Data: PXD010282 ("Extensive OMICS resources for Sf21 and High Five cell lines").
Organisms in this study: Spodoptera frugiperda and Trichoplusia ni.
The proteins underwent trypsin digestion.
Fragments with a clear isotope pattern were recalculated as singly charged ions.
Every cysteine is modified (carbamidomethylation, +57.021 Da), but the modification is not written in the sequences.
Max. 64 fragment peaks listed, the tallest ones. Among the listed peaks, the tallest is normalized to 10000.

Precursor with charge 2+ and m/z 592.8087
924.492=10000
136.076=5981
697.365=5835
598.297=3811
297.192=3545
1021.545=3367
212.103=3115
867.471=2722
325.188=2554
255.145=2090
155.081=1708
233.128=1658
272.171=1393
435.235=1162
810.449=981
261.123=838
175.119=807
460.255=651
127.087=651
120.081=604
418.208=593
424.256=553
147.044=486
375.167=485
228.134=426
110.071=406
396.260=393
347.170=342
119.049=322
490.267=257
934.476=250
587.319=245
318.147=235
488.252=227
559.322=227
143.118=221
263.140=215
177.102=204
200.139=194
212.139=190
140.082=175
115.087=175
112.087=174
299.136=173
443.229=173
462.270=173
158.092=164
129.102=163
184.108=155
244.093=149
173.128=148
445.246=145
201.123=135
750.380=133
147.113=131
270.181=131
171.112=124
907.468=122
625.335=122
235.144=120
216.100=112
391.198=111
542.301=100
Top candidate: YPGGIVYYPR
Match probability: 99%
Close rivals: n/a
Modified residues: none; Molecular formula: C58H81N13O14; Precursor mass error: +0.2 ppm; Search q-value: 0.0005; Measured neutral mass: 1183.603 Da
Peak assignments: R-NH3 immonium 112.09, int PG-CO 127.09, Y immonium 136.08, int GI-CO 143.12, int PG 155.08, y1-NH3 158.09, int GI 171.11, y1 175.12, int PGG 212.10, int GGI 228.13, a2 233.13, int VY-CO 235.14, y2-NH3 255.15, b2 261.12, int VY 263.14, int GIV 270.18, y2 272.17, b3 318.15, int PGGI 325.19, a4 347.17, b4 375.17, y3-NH3 418.21, int PGGIV 424.26, y3 435.24, a5 460.26, b5 488.25, a6 559.32, b6 587.32, y4 598.30, y5 697.37, b7 750.38, y6 810.45, y7 867.47, y8-NH3 907.47, y8 924.49, y9 1021.55